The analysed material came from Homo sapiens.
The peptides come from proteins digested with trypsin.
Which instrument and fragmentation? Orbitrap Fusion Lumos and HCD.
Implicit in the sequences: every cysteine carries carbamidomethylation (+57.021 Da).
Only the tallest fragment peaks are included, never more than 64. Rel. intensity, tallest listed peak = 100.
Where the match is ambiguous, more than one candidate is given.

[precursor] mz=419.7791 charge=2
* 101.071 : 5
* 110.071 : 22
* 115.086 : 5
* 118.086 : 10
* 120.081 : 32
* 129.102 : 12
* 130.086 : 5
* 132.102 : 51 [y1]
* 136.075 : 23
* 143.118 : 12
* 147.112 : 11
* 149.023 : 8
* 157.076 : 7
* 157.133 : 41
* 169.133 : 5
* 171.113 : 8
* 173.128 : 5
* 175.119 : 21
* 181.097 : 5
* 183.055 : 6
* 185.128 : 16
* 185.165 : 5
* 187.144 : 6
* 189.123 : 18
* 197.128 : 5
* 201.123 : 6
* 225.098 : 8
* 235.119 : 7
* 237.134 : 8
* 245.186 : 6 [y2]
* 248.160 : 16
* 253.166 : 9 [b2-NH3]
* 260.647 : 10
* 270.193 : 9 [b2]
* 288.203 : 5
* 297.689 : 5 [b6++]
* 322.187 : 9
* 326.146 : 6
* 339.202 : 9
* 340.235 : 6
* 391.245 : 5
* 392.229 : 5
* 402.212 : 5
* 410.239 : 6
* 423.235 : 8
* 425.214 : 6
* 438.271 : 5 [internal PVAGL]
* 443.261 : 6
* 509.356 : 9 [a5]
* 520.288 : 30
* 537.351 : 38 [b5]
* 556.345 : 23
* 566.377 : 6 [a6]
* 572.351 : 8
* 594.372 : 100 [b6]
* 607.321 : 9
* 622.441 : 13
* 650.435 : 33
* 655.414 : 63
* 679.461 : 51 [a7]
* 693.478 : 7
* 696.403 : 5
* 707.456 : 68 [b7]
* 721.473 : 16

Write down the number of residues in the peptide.
It contains 8 residues.

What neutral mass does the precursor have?
837.544 Da [(m/z − 1.00728) × 2].

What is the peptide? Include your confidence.
LRPVAGLL - probable, 90%

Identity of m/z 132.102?
m/z 132.102 is identified as y1, representing the last residue (L), charge 1+.

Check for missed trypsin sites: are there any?
There are none.